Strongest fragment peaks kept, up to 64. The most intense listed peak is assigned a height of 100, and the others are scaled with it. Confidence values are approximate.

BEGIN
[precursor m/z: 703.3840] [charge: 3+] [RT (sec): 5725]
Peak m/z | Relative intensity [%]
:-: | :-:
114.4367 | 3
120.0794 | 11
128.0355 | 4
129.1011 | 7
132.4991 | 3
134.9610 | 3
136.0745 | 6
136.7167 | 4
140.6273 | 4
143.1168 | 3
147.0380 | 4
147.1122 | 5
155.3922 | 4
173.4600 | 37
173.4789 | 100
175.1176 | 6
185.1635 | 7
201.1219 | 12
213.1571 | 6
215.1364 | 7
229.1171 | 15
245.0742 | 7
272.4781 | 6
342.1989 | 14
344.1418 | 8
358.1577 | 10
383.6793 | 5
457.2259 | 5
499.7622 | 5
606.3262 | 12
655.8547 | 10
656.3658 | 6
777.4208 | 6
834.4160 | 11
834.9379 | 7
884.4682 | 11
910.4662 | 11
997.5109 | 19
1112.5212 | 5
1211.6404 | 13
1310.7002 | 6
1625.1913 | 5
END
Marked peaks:
* 175.1176 = y1
* 201.1219 = a2
* 229.1171 = b2
* 342.1989 = b3
* 344.1418 = internal VDE
* 358.1577 = internal DEL
* 457.2259 = internal IVDE
* 606.3262 = y11^2
* 655.8547 = y12^2
* 910.4662 = y8
* 997.5109 = y9
* 1211.6404 = y11
* 1310.7002 = y12
Proposed peptides:
- IDIVDELVTLSGQH(cam)SVIGR (outside chance)

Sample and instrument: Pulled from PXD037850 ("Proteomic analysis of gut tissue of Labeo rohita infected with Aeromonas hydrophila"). In terms of species, the sample is from Labeo rohita. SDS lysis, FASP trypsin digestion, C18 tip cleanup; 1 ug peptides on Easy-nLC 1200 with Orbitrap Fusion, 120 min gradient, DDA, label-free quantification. The sample: material: intestine tissue; treatment: vehicle (PBS injection); time: 48 hours post infection. Proteolysis: trypsin. Fragmentation by HCD; spectra measured on Orbitrap Fusion.